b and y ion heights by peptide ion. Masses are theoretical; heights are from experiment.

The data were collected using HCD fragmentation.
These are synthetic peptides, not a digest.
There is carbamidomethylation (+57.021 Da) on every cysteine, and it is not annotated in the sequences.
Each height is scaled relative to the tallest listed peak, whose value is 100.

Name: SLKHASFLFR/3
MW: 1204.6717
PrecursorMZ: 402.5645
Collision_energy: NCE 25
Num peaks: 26
175.119 18 y1
201.123 23 b2
218.139 8 y3++
233.642 23 b4++
269.161 18 b5++
291.674 12 y4++
312.677 31 b6++
322.187 75 y2
329.218 3 b3
335.190 3 y5++
370.708 2 y6++
386.211 13 b7++
435.271 100 y3
439.238 79 y7++
442.753 4 b8++
466.277 26 b4
503.285 73 y8++
516.287 1 b9++
537.314 13 b5
559.827 15 y9++
582.340 85 y4
624.346 12 b6
669.372 68 y5
740.409 37 y6
771.415 8 b7
877.468 14 y7

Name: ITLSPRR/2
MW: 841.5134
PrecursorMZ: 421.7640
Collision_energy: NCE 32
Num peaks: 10
175.119 100 y1
215.139 47 b2
258.156 7 y4++
314.698 33 y5++
365.222 82 y6++
428.273 27 y3
515.305 33 y4
628.389 45 y5
668.409 12 b6
729.437 57 y6

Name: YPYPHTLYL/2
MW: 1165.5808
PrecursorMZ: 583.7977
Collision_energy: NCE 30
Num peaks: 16
132.102 36 y1
261.123 44 b2
295.165 100 y2
380.177 41 b6++
424.187 11 b3
436.719 56 b7++
502.266 66 y8++
518.250 15 b8++
646.356 16 y5
658.298 13 b5
743.409 53 y6
759.346 23 b6
872.430 89 b7
906.472 32 y7
1003.525 29 y8
1035.493 30 b8

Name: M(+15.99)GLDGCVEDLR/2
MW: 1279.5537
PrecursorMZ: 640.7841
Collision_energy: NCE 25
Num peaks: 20
175.119 11 y1
205.064 31 b2
288.203 48 y2
318.148 57 b3
396.189 2 y6++
403.230 12 y3
433.175 29 b4
490.197 2 b5
532.273 28 y4
538.756 5 y9++
631.341 21 y5
650.227 4 b6
749.296 4 b7
791.372 14 y6
848.393 55 y7
878.338 4 b8
963.420 100 y8
993.365 18 b9
1076.504 17 y9
1133.526 13 y10

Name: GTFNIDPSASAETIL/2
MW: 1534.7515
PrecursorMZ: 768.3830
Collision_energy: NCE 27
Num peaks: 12
132.102 48 y1
245.186 78 y2
420.188 48 b4
475.276 17 y4
533.272 100 b5
648.299 59 b6
832.384 17 b8
888.467 42 y9
903.421 31 b9
990.453 19 b10
1190.532 30 b12
1291.580 55 b13

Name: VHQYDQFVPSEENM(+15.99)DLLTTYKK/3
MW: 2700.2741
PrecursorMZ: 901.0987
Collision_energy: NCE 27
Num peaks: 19
147.113 15 y1
237.135 42 b2
275.208 11 y2
365.193 27 b3
386.175 11 b6++
459.709 12 b7++
640.366 27 y5
643.283 14 b5
771.342 64 b6
842.909 100 y14++
866.535 12 y7
892.443 72 y15++
918.410 87 b7
981.562 11 y8
1017.479 86 b8
1128.597 12 y9
1233.081 17 y20++
1242.640 12 y10
1684.810 55 y14